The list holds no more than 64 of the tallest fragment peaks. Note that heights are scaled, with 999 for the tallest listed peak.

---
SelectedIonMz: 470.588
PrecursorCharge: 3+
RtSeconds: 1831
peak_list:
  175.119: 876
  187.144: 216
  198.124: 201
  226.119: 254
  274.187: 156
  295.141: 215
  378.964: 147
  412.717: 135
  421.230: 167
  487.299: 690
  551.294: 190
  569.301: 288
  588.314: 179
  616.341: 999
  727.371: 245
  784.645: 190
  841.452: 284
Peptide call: AGKGGPTPQEAIQR (very likely, 90%)
Mods: none; Chemical formula: C59H100N20O20; Cleavages seen: 4 of 13; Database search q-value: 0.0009; Species: Equus caballus; Measured neutral mass: 1408.742 Da; Residues whose order the peaks leave open: A1-T7, P8-Q9, A11-Q13
Peak assignments: [(616.341, "y5"), (175.119, "y1"), (487.299, "y4"), (569.301, "b7"), (841.452, "y7"), (226.119, "b6-NH3(2+)"), (727.371, "y6-NH3"), (551.294, "b7-H2O"), (421.230, "y7(2+)"), (412.717, "y7-NH3(2+)")]

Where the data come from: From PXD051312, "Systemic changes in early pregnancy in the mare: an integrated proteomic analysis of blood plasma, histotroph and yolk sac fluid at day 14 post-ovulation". Species of origin: Equus caballus. The enzyme used for digestion was trypsin. The method of fragmentation was HCD.